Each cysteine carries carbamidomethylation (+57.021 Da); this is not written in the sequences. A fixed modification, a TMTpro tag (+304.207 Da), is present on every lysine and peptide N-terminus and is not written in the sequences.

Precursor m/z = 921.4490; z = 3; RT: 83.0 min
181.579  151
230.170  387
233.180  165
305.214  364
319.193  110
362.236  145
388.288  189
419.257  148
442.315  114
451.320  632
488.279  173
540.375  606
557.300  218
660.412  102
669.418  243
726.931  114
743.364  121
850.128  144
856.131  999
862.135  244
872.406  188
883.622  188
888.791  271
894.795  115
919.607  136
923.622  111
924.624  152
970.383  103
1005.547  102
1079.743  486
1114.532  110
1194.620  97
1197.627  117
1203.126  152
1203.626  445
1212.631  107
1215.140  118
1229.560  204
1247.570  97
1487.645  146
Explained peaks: y1 +K (451.320), y2 +K (883.622), y2++ (442.315), y4 +PV (1079.743), y4++ (540.375), y6++ +EE (669.418), y7++ +D (726.931), y12++ (1005.547), b1 +G (362.236), b2 +G (419.257), y6-H2O++ (660.412), b3-H3PO4 (488.279), b7-H3PO4 (970.383), precursor-H3PO4+++ (888.791), intact tag (305.214)
Possible peptides:
1) GGS(ph)S(ph)GEELEDEEPVKK, probability 0.99
Explained intensity: 43%
Bond coverage: 8 of 15
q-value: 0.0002
Source protein: Hepatoma-derived growth factor-related protein 2 (Hdgfl2, Q3UMU9)
Species: Mus musculus

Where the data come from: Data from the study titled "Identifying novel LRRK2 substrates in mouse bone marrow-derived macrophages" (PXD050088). The biological source of the sample is Mus musculus. Sample details: material: bone marrow-derived macrophages. Proteins were digested with trypsin. These are HCD spectra acquired on Orbitrap Eclipse.